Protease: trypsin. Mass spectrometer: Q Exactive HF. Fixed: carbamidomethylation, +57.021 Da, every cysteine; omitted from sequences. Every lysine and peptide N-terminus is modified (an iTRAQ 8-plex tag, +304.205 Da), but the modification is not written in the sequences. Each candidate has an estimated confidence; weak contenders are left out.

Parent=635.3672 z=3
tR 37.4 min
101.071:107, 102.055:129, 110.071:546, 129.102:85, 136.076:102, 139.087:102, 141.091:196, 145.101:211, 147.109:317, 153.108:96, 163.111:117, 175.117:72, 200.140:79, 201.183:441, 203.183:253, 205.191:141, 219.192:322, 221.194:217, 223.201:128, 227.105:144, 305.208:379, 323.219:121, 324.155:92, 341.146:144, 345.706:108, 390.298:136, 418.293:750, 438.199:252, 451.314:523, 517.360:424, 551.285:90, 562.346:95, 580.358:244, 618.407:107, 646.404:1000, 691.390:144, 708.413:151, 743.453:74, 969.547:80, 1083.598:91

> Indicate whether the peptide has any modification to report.
No modifications to list.

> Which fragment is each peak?
y1 (451.314), y2 (580.358), y3 (708.413), b1 (418.293), b2 (517.360), b3 (646.404), b4 (743.453), b6 (969.547), b7 (1083.598), y2-H2O (562.346), y3-NH3 (691.390), y3-H2O²⁺ (345.706), a1 (390.298), a3 (618.407), int(EPP) (324.155), immonium Q (101.071), immonium E (102.055), tag ion (305.208)

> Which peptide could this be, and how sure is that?
IVEPPENIQEK
How sure: 99%